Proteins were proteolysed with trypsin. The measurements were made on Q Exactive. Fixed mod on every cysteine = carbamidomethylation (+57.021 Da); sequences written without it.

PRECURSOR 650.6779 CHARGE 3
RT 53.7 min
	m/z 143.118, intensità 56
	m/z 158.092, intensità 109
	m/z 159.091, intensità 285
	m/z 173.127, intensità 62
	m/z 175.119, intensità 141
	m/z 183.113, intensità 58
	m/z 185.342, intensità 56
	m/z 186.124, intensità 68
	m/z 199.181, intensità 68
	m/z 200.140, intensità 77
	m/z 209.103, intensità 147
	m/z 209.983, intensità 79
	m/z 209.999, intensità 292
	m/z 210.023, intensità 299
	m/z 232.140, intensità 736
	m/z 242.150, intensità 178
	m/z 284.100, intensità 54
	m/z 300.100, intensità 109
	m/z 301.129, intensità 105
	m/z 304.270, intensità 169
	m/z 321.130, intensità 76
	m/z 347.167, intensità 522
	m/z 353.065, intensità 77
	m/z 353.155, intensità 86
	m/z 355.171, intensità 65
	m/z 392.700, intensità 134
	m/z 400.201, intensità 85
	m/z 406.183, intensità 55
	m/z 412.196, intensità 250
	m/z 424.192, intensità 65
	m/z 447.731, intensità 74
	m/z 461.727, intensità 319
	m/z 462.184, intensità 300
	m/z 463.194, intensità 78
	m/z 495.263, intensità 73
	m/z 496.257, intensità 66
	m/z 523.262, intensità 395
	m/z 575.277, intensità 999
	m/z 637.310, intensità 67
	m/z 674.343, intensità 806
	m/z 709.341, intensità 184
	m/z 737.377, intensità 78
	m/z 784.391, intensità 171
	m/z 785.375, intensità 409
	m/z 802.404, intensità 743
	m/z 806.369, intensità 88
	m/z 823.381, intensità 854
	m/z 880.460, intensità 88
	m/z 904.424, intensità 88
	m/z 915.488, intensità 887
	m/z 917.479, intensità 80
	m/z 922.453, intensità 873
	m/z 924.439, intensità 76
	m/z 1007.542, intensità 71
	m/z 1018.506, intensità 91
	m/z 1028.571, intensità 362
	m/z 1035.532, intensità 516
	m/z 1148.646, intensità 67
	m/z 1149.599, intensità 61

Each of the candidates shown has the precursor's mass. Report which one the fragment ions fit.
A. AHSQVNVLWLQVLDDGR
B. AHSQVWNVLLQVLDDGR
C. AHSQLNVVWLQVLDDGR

The peptide is AHSQVWNVLLQVLDDGR (B). Matching b and y ions: 12 for A, 18 for B and 10 for C.

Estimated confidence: 0.99
Peak labels: 575.277 -> y5 | 915.488 -> y8 | 922.453 -> b8 | 823.381 -> b7 | 674.343 -> y6 | 802.404 -> y7 | 232.140 -> y2 | 347.167 -> y3 | 1035.532 -> b9 | 785.375 -> y7-NH3 | 523.262 -> b5 | 1028.571 -> y9 | 461.727 -> b8++ | 159.091 -> Imm-W | 412.196 -> b7++ | 709.341 -> b6 | 242.150 -> internal LQ | 784.391 -> y7-H2O | 209.103 -> b2 | 175.119 -> y1 | 392.700 -> y7-H2O++ | 158.092 -> y1-NH3 | 301.129 -> internal WN | 1018.506 -> b9-NH3 | 353.155 -> internal HSQ | 495.263 -> a5 | 1007.542 -> a9 | 355.171 -> b6++ | 424.192 -> b4 | 406.183 -> b4-H2O